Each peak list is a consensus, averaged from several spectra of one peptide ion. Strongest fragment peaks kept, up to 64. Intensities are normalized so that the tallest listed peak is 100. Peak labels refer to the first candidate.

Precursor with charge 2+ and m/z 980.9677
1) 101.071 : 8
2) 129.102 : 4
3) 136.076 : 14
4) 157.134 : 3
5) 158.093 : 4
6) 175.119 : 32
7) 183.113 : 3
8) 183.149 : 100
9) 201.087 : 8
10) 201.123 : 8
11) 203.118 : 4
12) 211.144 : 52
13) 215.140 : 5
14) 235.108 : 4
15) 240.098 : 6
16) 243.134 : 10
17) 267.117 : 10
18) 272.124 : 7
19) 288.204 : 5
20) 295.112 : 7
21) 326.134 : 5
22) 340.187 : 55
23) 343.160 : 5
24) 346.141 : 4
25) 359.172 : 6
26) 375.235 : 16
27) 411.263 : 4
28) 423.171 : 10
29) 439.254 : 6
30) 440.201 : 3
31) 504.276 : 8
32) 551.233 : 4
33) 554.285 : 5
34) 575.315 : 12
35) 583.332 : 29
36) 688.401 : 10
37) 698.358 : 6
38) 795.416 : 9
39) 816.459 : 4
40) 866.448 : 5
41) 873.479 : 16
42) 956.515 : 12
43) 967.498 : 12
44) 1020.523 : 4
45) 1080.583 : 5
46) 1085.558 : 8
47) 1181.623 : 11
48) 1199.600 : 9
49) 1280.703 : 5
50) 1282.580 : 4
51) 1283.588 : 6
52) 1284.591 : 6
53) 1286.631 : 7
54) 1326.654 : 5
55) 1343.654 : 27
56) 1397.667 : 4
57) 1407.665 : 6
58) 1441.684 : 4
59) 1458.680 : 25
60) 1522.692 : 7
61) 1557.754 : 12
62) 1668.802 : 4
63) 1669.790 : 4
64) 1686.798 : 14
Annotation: a2 at 183.149, b3 at 340.187, b2 at 211.144, y1 at 175.119, y13-CH4SO at 1343.654, y14-CH4SO at 1458.680, y8 at 873.479, y3 at 375.235, y16-CH4SO at 1686.798, y9-CH4SO at 956.515, y5 at 575.315, y15-CH4SO at 1557.754, internal IE at 243.134, y6 at 688.401, y11-CH4SO at 1199.600, y4 at 504.276, internal SL at 201.123, internal AE at 201.087, imm(Q) at 101.071, y10-CH4SO at 1085.558, y12-CH4SO at 1286.631, internal VDG at 272.124, y14 at 1522.692, b4 at 439.254, y13 at 1407.665, y2 at 288.204, b5 at 554.285, internal IE-CO at 215.140, y9 at 1020.523, y7 at 816.459, y1-NH3 at 158.093, a4 at 411.263, internal SL-H2O at 183.113
Candidate: PIEVDGSNEM(ox)GQLAESLR
Conf.: secure
Chemical formula: C80H133N23O32S | Bond coverage: 13 of 17 | Protein: Methyl-accepting chemotaxis protein I (tsr, P02942) | Location: 240-257

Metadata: The sample derives from Escherichia coli. MS/MS fragmentation: HCD.